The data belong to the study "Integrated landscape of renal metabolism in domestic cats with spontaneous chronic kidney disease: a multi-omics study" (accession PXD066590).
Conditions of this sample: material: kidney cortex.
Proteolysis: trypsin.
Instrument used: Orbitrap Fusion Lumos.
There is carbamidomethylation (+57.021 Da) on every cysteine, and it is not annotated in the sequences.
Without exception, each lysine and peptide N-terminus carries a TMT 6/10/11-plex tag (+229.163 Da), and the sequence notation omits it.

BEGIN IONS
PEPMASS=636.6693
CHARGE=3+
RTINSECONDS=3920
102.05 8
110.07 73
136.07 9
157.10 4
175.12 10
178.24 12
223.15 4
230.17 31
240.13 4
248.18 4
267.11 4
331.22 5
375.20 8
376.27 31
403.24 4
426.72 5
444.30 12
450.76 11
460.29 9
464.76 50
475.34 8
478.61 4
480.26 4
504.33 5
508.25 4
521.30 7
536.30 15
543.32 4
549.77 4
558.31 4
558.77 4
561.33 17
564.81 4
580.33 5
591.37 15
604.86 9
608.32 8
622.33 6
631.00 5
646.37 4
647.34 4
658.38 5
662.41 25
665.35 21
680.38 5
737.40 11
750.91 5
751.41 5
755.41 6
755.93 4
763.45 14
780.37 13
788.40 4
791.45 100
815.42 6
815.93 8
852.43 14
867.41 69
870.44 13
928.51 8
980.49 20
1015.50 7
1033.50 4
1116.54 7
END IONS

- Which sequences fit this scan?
    TIFAEHISDECK: very high

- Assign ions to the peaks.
  102.05 imm(E)
110.07 imm(H)
230.17 tag ion
267.11 internal EH
331.22 b1
376.27 y1
444.30 b2
464.76 b6++
521.30 b7++
536.30 y2
564.81 b8++
591.37 b3
622.33 b9++
631.00 precursor-NH3+++
647.34 y3-H2O
662.41 b4
665.35 y3
763.45 a5
780.37 y4
791.45 b5
867.41 y5
928.51 b6
980.49 y6

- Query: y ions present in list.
  y1, y2, y3, y4, y5 and y6.

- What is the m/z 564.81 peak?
  The signal at m/z 564.81 corresponds to b8++, namely the first 8 residues (TIFAEHIS), charge 2+.

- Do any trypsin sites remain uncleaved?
  Count: 0.

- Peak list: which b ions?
  b1, b2, b3, b4, b5, b6, b7, b8 and b9.